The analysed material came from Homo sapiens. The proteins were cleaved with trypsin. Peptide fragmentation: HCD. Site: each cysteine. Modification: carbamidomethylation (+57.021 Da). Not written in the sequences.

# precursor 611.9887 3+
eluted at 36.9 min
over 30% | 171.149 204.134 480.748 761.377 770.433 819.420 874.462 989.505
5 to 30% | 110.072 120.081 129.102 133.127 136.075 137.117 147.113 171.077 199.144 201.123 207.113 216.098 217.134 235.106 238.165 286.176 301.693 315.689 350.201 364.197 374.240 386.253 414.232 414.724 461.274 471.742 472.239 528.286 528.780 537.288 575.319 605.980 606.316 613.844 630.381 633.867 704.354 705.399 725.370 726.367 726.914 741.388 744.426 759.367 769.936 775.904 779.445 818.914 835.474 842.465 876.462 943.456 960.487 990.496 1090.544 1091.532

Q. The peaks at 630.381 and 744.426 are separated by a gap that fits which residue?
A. The gap equals 114.045 and corresponds to asparagine (N), which has a residue mass of 114.043.

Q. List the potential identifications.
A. RKTPFNTDLGENSGIGK
Estimated confidence: near certain, 99%

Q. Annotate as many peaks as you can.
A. y1 (147.113), y2 (204.134), y4 (374.240), y5 (461.274), y6 (575.319), y7 (704.354), y8 (761.377), y9 (874.462), y10 (989.505), y11 (1090.544), b3 (386.253), b5 (630.381), b5^2 (315.689), b6 (744.426), b8 (960.487), b8^2 (480.748), b9^2 (537.288), b14^2 (759.367), y1-H2O (129.102), b6-NH3^2 (364.197), b7-H2O^2 (414.232), b7-NH3^2 (414.724), b8-NH3 (943.456), b8-H2O^2 (471.742), b8-NH3^2 (472.239), b9-H2O^2 (528.286), b9-NH3^2 (528.780), p-H2O^3 (605.980), p-NH3^3 (606.316), int NT (216.098), imm(F) (120.081)